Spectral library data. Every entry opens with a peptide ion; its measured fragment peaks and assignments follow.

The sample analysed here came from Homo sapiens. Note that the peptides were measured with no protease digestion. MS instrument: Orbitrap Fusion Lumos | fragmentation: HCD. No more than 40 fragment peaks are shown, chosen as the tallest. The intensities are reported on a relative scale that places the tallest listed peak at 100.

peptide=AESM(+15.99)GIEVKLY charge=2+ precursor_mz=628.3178
120.081   25
129.102   100
136.040   17
136.076   31 "imm Y"
143.082   13
155.082   16
171.077   20
171.113   13 "int GI"
173.092   63 "a2"
178.214   17
182.081   47 "y1"
184.074   16
197.128   13
201.087   61 "b2"
228.171   20 "int VK"
235.075   34 "int SM(+15.99)"
270.108   16 "b3-H2O"
288.120   30 "b3"
295.166   39 "y2"
300.156   21 "int GIE"
318.148   13 "int M(+15.99)GI"
377.187   17
399.224   26 "int GIEV"
405.180   14 "int SM(+15.99)GI"
417.146   17 "b4-H2O"
423.261   58 "y3"
470.299   13 "int IEVK"
496.779   17
522.329   23 "y4"
534.224   25
567.011   13
605.258   14 "b6"
640.404   23
651.370   54 "y5"
821.476   54 "y7"
833.375   23 "b8"
874.472   25
968.511   22 "y8"
1055.545   43 "y9"
1074.561   17 "b10"
Probability correct: 99%

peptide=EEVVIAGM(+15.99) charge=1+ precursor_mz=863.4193
129.102   4
159.076   5 "y2-CH4SO"
166.053   18 "y1"
171.149   4 "int VV-CO"
178.217   8
185.128   4 "int IA"
185.165   4 "int VI-CO"
199.144   8 "int VV"
201.087   5
213.160   8 "int VI"
223.075   40 "y2"
229.118   6 "int EV"
231.097   4 "a2"
241.081   6
242.150   4 "int IAG"
259.092   42 "b2"
284.196   5 "int VIA"
294.112   30 "y3"
312.154   12
312.227   5 "int VVI"
328.186   9 "int EVV"
330.129   7
340.150   41
358.160   100 "b3"
372.178   8
384.176   4
407.195   19 "y4"
411.223   18
429.198   10
429.234   11 "a4"
439.219   24 "b4-H2O"
441.271   4 "int EVVI"
443.213   5
457.229   51 "b4"
471.244   16
506.263   4 "y5"
528.267   8
542.281   7
552.302   6 "b5-H2O"
570.314   11 "b5"
Probability correct: 99%

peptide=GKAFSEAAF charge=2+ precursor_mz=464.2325
115.087   4 "int AA-CO"
120.081   64 "imm F"
129.102   14
136.076   4
143.082   5 "int AA"
157.134   6
166.086   100 "y1"
185.129   5
186.124   7 "b2"
191.118   5
202.107   9
216.123   5
217.082   5 "int SE"
237.123   20 "y2"
239.150   4 "b3-H2O"
257.161   5 "b3"
288.119   9 "int SEA"
312.625   4
312.715   8
321.070   5
328.197   4
361.026   10
404.229   5 "b4"
431.087   7
435.188   4 "int AFSE"
488.213   4
506.225   5 "y5-H2O"
509.235   5
544.273   5
582.337   8
602.293   4 "b6-H2O"
615.311   5
620.304   15 "b6"
663.347   4 "a7"
673.331   8 "b7-H2O"
691.341   30 "b7"
699.336   4
744.368   6 "b8-H2O"
762.379   22 "b8"
786.364   5
Probability correct: 99%

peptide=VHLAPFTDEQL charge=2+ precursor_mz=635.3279
110.071   14 "imm H"
120.081   62 "imm F"
126.091   13
129.102   19
132.102   24 "y1"
136.076   52
166.086   32
178.220   35
217.082   39 "int TD"
237.135   45 "b2"
242.150   46 "y2-H2O"
243.134   51 "y2-NH3"
245.076   45 "int DE"
253.119   24
260.160   15 "y2"
265.118   13
346.124   15 "int TDE"
350.182   28
350.219   68 "b3"
354.166   15
372.175   13 "y3-NH3"
421.256   100 "b4"
441.227   18 "b8++"
461.204   26 "int PFTD"
496.741   13 "b9-H2O++"
525.753   15
590.248   15 "int PFTDE"
608.303   13
631.358   16
665.379   35 "b6"
715.391   14
718.302   15 "int PFTDEQ"
748.416   16 "b7-H2O"
766.426   21 "b7"
783.472   23
784.474   30
849.398   17 "y7"
881.450   69 "b8"
1010.490   55 "b9"
1138.553   24 "b10"
Probability correct: 99%

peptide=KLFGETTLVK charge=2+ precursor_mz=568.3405
110.071   19
120.081   11 "imm F"
123.117   13
129.102   100 "y1-H2O"
130.086   11 "y1-NH3"
136.076   28
147.113   15 "y1"
155.082   10
166.159   10
171.077   12
173.092   17
173.128   11
184.073   15
197.129   12
202.107   11
215.139   16
242.186   12 "b2"
245.150   18
246.181   11 "y2"
446.238   10
447.258   15
486.293   11
546.819   11
550.151   9
550.206   12
550.262   19
551.182   10
551.333   12
558.792   14
559.318   20
559.820   22 "parent-NH3++"
600.348   11
747.425   31 "y7"
822.513   10
884.463   16
890.497   18 "b8"
893.516   15
894.494   73 "y8"
934.404   11
1007.578   36 "y9"
Probability correct: 99%